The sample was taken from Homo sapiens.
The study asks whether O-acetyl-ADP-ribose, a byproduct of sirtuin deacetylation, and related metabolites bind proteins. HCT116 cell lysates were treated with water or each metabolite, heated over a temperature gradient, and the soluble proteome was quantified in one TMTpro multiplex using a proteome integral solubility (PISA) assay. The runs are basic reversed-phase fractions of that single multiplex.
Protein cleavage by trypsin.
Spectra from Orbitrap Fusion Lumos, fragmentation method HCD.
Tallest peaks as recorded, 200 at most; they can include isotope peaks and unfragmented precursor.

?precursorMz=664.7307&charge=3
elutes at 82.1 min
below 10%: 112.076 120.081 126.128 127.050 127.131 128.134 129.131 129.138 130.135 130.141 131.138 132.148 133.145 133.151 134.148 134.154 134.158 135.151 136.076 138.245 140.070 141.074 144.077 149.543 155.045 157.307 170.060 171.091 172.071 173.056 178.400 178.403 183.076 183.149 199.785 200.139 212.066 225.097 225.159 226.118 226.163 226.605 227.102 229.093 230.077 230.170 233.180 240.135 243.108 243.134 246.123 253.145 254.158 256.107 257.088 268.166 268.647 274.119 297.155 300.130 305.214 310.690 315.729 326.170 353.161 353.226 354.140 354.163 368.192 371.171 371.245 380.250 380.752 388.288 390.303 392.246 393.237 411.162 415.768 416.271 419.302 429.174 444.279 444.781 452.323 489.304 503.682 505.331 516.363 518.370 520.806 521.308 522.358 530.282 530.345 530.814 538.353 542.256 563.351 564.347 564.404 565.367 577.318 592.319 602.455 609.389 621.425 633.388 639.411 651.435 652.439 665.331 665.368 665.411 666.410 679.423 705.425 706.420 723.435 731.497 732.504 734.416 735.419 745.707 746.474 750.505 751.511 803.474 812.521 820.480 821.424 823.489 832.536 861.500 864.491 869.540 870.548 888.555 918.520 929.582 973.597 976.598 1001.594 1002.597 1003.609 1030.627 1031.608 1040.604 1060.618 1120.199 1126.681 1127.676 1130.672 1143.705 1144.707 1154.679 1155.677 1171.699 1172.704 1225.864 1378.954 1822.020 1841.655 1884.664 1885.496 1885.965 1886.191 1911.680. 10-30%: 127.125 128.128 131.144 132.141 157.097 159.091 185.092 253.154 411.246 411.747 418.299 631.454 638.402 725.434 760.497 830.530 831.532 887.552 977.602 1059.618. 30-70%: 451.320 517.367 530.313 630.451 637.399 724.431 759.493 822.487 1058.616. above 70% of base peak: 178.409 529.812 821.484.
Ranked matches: {"(+304.21)-IVLEAGNGLPSWK(+304.21)": "99%"}
Mods: a TMTpro tag on the N-terminus and a TMTpro tag on K13 | Matched intensity: 64% | Protein: Zinc finger protein 827 (ZNF827, Q17R98) | Position in protein: 799-811 | Species: Homo sapiens | Observed mass: 1991.170 Da
Peak assignments:
- 451.320: y1
- 637.399: y2
- 724.431: y3
- 821.484: y4
- 411.246: y4^2
- 418.299: b1
- 517.367: b2
- 630.451: b3
- 759.493: b4
- 830.530: b5
- 887.552: b6
- 1001.594: b7
- 1058.616: b8
- 1171.699: b9
- 310.690: y2-NH3^2
- 706.420: y3-H2O
- 803.474: y4-H2O
- 812.521: b5-H2O
- 869.540: b6-H2O
- 1040.604: b8-H2O
- 1154.679: b9-NH3
- 390.303: a1
- 602.455: a3
- 731.497: a4
- 973.597: a7
- 1030.627: a8
- 1143.705: a9
- 144.077: internal GN-CO
- 157.097: internal PS-CO
- 172.071: internal GN
- 185.092: internal PS
- 229.093: internal GNG
- 243.108: internal AGN
- 243.134: internal LE
- 246.123: internal SW-CO
- 256.107: internal SW-H2O
- 268.166: internal GLP
- 274.119: internal SW
- 300.130: internal AGNG
- 353.161: internal PSW-H2O
- 371.171: internal PSW
- 159.091: immonium W
- 305.214: cleaved tag
- 126.128: reporter ion
- 127.125: reporter ion
- 127.131: reporter ion
- 128.128: reporter ion
- 128.134: reporter ion
- 129.131: reporter ion
- 129.138: reporter ion
- 130.135: reporter ion
- 130.141: reporter ion
- 131.138: reporter ion
- 131.144: reporter ion
- 132.141: reporter ion
- 132.148: reporter ion
- 133.145: reporter ion
- 133.151: reporter ion
- 134.148: reporter ion
- 134.154: reporter ion
- 134.158: reporter ion
- 135.151: reporter ion
- 411.747: y4^2+i
- 419.302: b1+i
- 452.323: y1+i
- 518.370: b2+i
- 631.454: b3+i
- 638.402: y2+i
- 639.411: y2+2i
- 725.434: y3+i
- 732.504: a4+i
- 760.497: b4+i
- 822.487: y4+i
- 823.489: y4+2i
- 831.532: b5+i
- 832.536: b5+2i
- 870.548: b6-H2O+i
- 888.555: b6+i
- 1002.597: b7+i
- 1003.609: b7+2i
- 1059.618: b8+i
- 1060.618: b8+2i
- 1144.707: a9+i
- 1155.677: b9-NH3+i
- 1172.704: b9+i